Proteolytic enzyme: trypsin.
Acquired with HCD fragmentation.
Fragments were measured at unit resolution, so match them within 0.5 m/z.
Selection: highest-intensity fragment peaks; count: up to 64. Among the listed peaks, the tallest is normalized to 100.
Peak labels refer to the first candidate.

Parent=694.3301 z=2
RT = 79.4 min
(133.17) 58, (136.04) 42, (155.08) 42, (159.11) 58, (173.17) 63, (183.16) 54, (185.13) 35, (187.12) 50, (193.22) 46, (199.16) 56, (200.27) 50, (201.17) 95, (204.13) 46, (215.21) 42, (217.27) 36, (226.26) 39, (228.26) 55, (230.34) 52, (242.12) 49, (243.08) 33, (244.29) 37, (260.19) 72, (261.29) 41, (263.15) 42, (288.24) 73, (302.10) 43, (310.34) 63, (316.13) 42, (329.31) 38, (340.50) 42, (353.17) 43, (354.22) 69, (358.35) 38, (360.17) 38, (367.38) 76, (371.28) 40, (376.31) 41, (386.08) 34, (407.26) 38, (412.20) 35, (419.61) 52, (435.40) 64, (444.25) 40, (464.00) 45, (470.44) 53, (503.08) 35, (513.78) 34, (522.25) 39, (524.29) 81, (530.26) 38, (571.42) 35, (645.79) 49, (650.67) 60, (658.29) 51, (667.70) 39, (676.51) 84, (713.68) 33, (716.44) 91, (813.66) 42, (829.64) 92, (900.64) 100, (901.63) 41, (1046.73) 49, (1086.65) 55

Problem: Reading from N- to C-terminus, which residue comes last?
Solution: Residue: lysine (K).

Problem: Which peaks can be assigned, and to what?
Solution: 136.04 is imm Y, 159.11 is imm W, 173.17 is a2, 201.17 is b2, 204.13 is y2, 302.10 is b3, 367.38 is y3, 530.26 is y4, 716.44 is y6, 829.64 is y7, 900.64 is y8, 901.63 is y8 M+1, 1086.65 is y9

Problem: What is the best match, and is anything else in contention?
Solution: AETWALADYYGK
Posterior probability: 99%
Also possible: n/a